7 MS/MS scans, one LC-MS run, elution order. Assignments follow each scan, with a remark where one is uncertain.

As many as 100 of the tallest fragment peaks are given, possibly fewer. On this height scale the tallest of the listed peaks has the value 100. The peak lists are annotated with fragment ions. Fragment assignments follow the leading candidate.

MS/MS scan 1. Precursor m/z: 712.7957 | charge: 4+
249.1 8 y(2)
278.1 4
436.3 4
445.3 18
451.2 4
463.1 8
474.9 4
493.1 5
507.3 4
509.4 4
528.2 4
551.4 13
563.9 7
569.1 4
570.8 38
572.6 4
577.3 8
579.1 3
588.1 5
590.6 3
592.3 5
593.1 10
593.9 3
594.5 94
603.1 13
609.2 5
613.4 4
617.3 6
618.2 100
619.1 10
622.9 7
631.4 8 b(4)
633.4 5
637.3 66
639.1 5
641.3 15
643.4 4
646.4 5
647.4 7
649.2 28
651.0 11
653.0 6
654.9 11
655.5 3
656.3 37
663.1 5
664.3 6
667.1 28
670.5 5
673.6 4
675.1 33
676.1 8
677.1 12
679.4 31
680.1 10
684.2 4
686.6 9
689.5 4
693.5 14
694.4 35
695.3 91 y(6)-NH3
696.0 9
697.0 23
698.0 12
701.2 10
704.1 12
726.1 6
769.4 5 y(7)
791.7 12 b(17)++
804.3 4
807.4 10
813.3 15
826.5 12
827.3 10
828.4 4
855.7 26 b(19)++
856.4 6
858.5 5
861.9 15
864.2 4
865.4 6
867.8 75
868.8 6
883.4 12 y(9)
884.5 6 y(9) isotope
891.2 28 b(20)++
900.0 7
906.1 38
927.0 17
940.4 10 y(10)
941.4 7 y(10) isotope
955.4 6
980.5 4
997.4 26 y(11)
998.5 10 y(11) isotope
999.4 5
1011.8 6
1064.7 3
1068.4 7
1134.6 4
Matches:
1. [TMT6plex]-TDNAGDQHGGGGGGGGGAGAAGGGGGGENYDD (strong)
Bonds covered: 9 of 31
Species: Homo sapiens

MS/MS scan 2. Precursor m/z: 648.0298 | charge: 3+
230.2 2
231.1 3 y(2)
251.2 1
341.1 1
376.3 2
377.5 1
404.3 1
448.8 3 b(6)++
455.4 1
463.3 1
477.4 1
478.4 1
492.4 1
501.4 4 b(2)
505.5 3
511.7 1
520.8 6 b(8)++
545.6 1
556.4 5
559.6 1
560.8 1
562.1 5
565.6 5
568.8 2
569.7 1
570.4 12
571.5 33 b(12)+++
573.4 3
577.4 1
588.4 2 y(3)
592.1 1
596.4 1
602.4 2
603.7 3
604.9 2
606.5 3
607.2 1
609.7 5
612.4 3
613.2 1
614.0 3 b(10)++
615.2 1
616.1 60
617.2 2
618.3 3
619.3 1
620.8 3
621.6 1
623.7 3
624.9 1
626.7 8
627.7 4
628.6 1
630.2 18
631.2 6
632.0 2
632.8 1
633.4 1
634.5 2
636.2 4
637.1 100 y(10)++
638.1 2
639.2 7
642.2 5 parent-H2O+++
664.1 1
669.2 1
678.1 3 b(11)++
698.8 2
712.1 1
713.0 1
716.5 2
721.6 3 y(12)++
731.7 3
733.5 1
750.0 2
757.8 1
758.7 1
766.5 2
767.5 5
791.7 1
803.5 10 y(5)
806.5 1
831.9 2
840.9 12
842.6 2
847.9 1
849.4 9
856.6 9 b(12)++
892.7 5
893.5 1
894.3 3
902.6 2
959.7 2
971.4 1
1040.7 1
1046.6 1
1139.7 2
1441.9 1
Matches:
1. [TMT6plex]-RDPALNSGVSQK[TMT6plex]PD (very strong)
Bonds covered: 8 of 13
Species: Homo sapiens

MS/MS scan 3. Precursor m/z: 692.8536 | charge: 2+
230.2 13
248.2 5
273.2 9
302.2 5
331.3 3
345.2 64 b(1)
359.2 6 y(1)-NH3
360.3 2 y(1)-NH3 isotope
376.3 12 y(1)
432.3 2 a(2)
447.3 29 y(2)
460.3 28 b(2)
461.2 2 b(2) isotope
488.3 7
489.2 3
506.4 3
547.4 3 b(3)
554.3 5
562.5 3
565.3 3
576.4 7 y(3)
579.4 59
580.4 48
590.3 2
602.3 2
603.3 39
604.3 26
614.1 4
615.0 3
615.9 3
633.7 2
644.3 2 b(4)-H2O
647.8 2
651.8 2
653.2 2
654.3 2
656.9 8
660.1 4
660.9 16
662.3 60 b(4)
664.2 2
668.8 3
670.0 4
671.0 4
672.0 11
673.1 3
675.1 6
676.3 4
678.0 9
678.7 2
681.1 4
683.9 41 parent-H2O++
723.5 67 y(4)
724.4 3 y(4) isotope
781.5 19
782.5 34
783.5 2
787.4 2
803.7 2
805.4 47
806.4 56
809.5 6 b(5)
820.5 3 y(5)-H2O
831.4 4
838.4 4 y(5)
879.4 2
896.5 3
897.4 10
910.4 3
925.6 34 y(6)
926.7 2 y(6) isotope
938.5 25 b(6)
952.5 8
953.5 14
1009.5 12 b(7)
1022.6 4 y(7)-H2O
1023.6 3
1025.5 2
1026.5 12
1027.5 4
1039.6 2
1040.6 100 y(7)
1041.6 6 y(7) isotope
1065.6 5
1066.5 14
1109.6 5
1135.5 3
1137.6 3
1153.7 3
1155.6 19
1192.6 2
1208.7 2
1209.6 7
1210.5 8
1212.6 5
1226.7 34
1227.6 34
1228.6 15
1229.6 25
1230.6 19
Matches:
1. [TMT6plex]-N[Deamidated]DSDFEAK[TMT6plex] (very strong)
Bonds covered: 7 of 7
Species: Homo sapiens

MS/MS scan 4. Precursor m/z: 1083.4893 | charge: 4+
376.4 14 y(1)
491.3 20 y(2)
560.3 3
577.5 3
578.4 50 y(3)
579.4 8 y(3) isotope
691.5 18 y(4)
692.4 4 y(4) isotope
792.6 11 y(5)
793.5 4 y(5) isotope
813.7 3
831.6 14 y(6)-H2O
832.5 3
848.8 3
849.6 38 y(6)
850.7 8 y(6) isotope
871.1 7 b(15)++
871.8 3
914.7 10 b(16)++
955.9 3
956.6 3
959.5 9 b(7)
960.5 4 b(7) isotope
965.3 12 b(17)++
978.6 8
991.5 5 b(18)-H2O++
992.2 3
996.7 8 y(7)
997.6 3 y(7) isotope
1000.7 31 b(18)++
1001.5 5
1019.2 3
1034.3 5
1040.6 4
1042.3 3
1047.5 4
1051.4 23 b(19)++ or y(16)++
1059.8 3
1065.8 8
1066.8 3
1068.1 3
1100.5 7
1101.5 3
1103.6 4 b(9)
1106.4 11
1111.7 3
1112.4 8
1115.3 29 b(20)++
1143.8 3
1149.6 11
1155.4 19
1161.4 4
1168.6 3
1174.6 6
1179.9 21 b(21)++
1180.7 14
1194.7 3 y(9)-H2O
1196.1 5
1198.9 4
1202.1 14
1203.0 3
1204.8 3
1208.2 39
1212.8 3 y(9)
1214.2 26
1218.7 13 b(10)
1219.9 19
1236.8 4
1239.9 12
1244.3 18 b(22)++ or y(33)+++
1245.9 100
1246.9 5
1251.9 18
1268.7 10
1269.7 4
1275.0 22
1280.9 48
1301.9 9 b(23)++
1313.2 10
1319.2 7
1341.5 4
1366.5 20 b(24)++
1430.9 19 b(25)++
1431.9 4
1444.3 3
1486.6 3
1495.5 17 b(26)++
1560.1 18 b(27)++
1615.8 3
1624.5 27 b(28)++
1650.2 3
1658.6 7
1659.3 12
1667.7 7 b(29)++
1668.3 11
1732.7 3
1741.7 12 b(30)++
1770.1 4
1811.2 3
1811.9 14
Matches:
1. [TMT6plex]-QENTGSLGSDPSHSNSTATQEEDEEEEESFGTLSDK[TMT6plex] selected as M+1 (moderate)
2. [TMT6plex]-QENTGSLGSDPSHSNSTATQ[Deamidated]EEDEEEEESFGTLSDK[TMT6plex] (very weak)
3. [TMT6plex]-QENTGSLGSDPSHSN[Deamidated]STATQEEDEEEEESFGTLSDK[TMT6plex] (very weak)
Either deamidation, or the instrument picked a heavier isotope.
Species: Homo sapiens

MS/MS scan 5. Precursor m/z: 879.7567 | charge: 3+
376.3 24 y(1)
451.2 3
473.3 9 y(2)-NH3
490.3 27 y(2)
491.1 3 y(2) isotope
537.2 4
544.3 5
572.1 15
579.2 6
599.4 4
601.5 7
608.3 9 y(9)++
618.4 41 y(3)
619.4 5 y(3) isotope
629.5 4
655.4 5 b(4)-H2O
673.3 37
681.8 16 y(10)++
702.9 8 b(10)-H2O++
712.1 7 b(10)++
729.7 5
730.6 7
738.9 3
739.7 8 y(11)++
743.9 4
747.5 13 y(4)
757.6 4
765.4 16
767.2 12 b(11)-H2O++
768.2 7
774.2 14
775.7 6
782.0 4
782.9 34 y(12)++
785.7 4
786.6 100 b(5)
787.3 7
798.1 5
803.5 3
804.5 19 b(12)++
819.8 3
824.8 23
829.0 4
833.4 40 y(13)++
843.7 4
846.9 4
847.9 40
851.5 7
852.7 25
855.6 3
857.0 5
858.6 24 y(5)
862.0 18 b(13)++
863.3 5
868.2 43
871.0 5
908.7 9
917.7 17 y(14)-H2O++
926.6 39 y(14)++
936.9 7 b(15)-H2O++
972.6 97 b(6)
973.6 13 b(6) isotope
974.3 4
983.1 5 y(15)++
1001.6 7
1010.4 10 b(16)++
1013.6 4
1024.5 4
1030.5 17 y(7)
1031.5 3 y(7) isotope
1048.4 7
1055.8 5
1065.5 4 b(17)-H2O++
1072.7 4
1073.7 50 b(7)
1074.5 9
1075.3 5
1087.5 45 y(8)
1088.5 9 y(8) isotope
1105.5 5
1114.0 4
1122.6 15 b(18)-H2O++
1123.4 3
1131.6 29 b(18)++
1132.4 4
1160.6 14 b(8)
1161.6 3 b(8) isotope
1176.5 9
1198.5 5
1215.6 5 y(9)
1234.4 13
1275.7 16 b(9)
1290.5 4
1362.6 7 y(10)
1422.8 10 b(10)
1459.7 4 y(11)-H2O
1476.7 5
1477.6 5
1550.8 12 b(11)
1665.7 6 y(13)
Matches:
1. [TMT6plex]-DNLTLWTSDM[Oxidation]QGDGE[Dehydrated]EQNK[TMT6plex] (weak)
2. [TMT6plex]-DNLTLWTSDM[Oxidation]QGD[Dehydrated]GEEQNK[TMT6plex] (very weak)
Same sequence; the site is what is uncertain.
Species: Homo sapiens

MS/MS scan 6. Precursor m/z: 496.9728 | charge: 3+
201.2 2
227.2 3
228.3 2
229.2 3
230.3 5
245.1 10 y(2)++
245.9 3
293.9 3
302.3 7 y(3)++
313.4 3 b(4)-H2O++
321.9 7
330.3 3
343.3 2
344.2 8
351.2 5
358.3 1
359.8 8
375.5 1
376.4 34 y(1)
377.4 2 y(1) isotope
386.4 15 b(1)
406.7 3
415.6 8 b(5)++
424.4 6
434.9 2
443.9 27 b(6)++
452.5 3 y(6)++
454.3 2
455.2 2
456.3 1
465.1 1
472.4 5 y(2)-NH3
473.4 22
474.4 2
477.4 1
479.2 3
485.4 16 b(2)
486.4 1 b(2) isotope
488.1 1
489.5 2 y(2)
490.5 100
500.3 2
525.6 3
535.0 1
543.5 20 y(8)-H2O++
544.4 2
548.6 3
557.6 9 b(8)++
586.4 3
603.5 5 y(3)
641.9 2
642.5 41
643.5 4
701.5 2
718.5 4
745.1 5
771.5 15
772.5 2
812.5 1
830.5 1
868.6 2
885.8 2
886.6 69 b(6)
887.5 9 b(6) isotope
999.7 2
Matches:
1. [TMT6plex]-RVTGWGNLK[TMT6plex] (strong)
2. [TMT6plex]-RVTGWGLNK[TMT6plex] (very weak)
3. [TMT6plex]-LTAEELLNK[TMT6plex] (very weak)
Bonds covered: 7 of 8
Species: Homo sapiens

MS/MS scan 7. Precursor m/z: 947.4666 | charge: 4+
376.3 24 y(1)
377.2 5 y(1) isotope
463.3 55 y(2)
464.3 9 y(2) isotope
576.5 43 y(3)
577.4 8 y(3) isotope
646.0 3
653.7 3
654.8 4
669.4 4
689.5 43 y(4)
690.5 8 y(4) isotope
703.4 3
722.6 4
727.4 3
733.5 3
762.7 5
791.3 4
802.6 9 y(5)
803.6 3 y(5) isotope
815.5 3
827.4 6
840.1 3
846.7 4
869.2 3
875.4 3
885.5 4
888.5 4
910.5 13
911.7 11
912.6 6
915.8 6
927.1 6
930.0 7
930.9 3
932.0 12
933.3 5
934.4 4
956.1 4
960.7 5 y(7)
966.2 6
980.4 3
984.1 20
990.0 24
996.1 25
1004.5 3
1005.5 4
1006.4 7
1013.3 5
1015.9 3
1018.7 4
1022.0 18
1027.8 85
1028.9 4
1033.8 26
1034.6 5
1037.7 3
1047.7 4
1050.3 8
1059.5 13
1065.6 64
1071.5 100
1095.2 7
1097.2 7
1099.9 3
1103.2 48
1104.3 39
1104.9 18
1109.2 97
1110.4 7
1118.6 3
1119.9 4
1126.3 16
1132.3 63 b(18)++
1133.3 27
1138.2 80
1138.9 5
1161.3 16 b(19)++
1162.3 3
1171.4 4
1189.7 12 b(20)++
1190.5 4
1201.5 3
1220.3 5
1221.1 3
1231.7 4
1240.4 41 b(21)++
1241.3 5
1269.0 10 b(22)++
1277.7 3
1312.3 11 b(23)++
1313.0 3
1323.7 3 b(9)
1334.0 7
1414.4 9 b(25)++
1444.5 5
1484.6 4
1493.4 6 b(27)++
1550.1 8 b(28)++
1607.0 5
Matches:
1. [TMT6plex]-EAESC[Carbamidomethyl]DC[Carbamidomethyl]LQ[Deamidated]GFQLTHSLGGGTGSGM[Oxidation]GTLLISK[TMT6plex] (weak)
2. [TMT6plex]-EAESC[Carbamidomethyl]DC[Carbamidomethyl]LQGFQ[Deamidated]LTHSLGGGTGSGM[Oxidation]GTLLISK[TMT6plex] (very weak)
3. [TMT6plex]-EAESC[Carbamidomethyl]DC[Carbamidomethyl]LQ[Deamidated]GFQLTHSLGGGTGSGM[Oxidation]GTLLLSK[TMT6plex] (very weak)

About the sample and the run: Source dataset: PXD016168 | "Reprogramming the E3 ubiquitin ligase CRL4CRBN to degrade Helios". The sample originates from Homo sapiens. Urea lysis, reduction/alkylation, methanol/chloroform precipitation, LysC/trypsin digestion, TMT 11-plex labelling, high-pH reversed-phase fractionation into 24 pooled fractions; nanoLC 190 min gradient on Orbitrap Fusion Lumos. Recorded for this sample: run type: fraction series; strain: Jurkat; material: cells; health: T-cell acute lymphoblastic leukemia cell line; time: 4 hours; tmt channels: vehicle (DMSO) x3, ALV1 1 µM, ALV2 1 µM; fraction: 13. Digestion enzyme: trypsin. MS2 spectra: CID, acquired on Orbitrap Fusion Lumos. Fragment masses are of low resolution, good to about 0.5 m/z.